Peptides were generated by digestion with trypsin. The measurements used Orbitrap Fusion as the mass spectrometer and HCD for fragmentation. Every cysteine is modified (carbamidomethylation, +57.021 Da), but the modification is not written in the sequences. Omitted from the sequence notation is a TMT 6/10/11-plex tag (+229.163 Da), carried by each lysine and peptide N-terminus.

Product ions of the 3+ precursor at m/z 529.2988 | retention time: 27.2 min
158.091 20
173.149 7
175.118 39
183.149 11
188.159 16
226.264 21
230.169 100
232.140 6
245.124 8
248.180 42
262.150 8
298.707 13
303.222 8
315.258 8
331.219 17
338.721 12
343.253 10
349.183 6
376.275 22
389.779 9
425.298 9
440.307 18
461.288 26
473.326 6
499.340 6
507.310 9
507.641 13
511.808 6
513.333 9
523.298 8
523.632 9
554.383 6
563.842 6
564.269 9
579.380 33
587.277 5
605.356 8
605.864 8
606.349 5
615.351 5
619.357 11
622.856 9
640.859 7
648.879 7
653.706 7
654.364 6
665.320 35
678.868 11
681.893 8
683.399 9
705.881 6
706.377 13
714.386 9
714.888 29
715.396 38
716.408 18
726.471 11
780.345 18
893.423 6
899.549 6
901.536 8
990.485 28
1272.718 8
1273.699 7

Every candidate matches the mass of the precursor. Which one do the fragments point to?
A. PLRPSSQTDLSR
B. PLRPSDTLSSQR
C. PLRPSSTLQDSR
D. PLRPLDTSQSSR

D - PLRPLDTSQSSR.

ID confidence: 99%
Fragment ions: 158.091 (y_1-17); 175.118 (y_1); 230.169 (tag ion); 245.124 (y_2-17); 262.150 (y_2); 298.707 (b_3^2); 338.721 (b_4-17^2); 349.183 (y_3); 440.307 (b_2); 461.288 (b_6^2); 511.808 (b_7^2); 523.298 (p-18^3); 523.632 (p-18^3 isotope); 564.269 (y_5); 579.380 (b_3-17); 619.357 (b_9^2); 654.364 (b_10-17^2); 665.320 (y_6); 780.345 (y_7); 893.423 (y_8); 990.485 (y_9)